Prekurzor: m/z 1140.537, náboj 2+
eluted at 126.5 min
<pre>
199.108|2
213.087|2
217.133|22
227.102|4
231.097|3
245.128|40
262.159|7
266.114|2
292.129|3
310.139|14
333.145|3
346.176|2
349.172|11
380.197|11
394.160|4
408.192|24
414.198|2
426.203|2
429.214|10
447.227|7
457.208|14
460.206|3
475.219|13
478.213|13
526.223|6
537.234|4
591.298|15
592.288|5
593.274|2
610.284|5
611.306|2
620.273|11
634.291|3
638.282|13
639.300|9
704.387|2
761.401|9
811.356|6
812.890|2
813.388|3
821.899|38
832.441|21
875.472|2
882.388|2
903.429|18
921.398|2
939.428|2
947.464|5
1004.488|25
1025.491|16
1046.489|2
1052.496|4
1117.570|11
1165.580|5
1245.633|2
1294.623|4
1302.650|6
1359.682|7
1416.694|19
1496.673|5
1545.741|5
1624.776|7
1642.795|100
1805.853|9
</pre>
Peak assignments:
y3 +SDK: 349.172
y4 +E: 478.213
y5 +I: 591.298
y6 +I: 704.387
y7 +G: 761.401
y8 +A: 832.441
y9 +D: 947.464
y10 +G: 1004.488
y11 +I: 1117.570
y12 +Q: 1245.633
y13 +G: 1302.650
y14 +G: 1359.682
y15 +G: 1416.694
y16 +E: 1545.741
y17 +P: 1642.795
y17++: 821.899
y18 +Y: 1805.853
y18++: 903.429
y20++ +PF: 1025.491
b2 +ET: 231.097
b4 +PF: 475.219
b5 +Y: 638.282
b8 +PEG: 921.398
y4-H2O: 460.206
y17-H2O: 1624.776
y17-H2O++: 812.890
y17-NH3++: 813.388
b2-H2O: 213.087
b3-H2O: 310.139
b4-H2O: 457.208
b5-H2O: 620.273
a4: 447.227
a5: 610.284
internal-TP: 199.108
internal-PF-CO: 217.133
internal-PE: 227.102
internal-PF: 245.128
internal-TPF: 346.176
internal-PFY: 408.192
internal-QIGD: 414.198
internal-PEGGGQ: 526.223
internal-FYPE: 537.234
What it could be:
1. ETPFYPEGGGQIGDAGIIESDK - 99%
Modifications: none | Molecular formula: C100H150N24O37 | Calculated mass: 2279.0594 Da | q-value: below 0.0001 | Protein match: Alanine--tRNA ligase (alaS, O67323) | Position in protein: 489-510

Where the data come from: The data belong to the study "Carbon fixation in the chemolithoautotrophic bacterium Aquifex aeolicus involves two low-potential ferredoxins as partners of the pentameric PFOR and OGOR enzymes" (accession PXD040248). Material from Aquifex aeolicus was analysed. Sample conditions: strain: VF5; material: cells; medium: SME mineral medium with thiosulfate under H2/CO2; time: late exponential phase; extract: total protein extract (5% SDS), S-Trap digestion. Proteins were digested with trypsin. Acquired on Q Exactive with HCD.